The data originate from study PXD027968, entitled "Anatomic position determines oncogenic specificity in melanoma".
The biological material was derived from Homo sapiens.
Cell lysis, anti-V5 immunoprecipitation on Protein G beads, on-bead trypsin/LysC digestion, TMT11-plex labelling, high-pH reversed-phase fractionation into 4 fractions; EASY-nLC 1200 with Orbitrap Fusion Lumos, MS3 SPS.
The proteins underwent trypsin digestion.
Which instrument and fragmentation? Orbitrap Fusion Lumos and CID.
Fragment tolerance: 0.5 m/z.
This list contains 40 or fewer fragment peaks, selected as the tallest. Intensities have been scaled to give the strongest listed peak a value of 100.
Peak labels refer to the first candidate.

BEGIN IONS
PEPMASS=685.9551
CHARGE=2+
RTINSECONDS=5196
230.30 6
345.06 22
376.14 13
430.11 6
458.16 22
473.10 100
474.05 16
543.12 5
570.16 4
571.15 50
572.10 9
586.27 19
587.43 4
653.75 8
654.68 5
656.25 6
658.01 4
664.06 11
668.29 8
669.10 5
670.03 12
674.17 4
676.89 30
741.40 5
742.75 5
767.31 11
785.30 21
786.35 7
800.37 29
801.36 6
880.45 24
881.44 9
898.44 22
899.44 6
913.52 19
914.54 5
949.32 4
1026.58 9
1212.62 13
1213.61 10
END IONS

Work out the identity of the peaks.
376.14: y1, 473.10: y2, 586.27: y3, 800.37: y5, 913.52: y6, 1026.58: y7, 345.06: b1, 458.16: b2, 571.15: b3, 785.30: b5, 898.44: b6, 767.31: b5-H2O, 880.45: b6-H2O, 430.11: a2, 543.12: a3, 656.25: a4, 676.89: p-H2O++, 474.05: y2 13C, 572.10: b3 13C, 587.43: y3 13C, 786.35: b5 13C, 801.36: y5 13C, 881.44: b6-H2O 13C, 899.44: b6 13C, 914.54: y6 13C

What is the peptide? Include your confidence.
{"[+229.1629]-DIILTLPK[+229.1629]": "99%"}

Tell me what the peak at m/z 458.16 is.
m/z 458.16 is due to b2, that is, the first 2 residues (DI), charge 1+.

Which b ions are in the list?
b1, b2, b3, b5 and b6.